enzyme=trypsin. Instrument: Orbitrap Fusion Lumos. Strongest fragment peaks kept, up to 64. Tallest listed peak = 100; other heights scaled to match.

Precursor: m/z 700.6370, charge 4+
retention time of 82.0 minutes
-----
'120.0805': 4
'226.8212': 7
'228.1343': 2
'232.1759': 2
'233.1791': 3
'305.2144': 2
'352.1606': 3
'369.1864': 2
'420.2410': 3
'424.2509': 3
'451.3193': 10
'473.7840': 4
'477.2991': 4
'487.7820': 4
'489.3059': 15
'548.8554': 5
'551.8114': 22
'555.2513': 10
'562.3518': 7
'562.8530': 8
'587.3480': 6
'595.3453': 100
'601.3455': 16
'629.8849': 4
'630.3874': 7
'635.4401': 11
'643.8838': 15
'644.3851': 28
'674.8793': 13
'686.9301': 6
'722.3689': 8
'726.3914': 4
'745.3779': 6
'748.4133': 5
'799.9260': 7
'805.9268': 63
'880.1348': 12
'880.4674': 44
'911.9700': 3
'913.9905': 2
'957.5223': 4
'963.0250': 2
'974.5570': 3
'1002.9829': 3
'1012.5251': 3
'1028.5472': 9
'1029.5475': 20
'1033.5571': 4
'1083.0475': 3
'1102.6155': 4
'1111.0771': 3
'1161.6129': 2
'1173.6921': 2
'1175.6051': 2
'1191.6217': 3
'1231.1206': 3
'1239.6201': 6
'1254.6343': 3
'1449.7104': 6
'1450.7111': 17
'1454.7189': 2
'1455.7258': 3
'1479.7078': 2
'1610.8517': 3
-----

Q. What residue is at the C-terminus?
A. K, lysine.

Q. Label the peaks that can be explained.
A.
* 451.32 = y1 +K(tmtpro)
* 635.44 = y3 +AL
* 489.31 = y6++ +RAD
* 595.35 = y8++ +PD
* 726.39 = y10++ +FD
* 799.93 = y11++ +F
* 963.03 = y14++ +VQV
* 420.24 = b1 +(tmtpro)-D
* 974.56 = b6
* 487.78 = b6++
* 1102.62 = b7 +Q
* 551.81 = b7++
* 601.35 = b8++ +V
* 674.88 = b9++ +F
* 748.41 = b10++ +F
* 1610.85 = b11 +D
* 805.93 = b11++
* 911.97 = b13++ +PD
* 1083.05 = b16++ +RAD
* 722.37 = b16+++
* 745.38 = b4-NH3
* 957.52 = b6-NH3
* 228.13 = internal-VQ
* 369.19 = internal-PDR
* 555.25 = internal-PDRAD
* 120.08 = immonium F
* 305.21 = cleaved tag

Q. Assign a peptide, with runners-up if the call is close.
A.
1) (tmtpro)-DREGIVQVFFDPDRADALK(tmtpro) - 0.99

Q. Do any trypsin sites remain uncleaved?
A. 2 in total, after R2 and R14.

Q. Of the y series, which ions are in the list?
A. y1, y3, y6, y8, y10, y11 and y14.

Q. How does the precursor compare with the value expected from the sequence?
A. Referenced to the computed m/z of 700.6376, the error is -0.8 ppm.

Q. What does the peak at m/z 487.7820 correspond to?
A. m/z: 487.7820 | Ion: b6++ | Description: the first 6 residues (DREGIV), charge 2+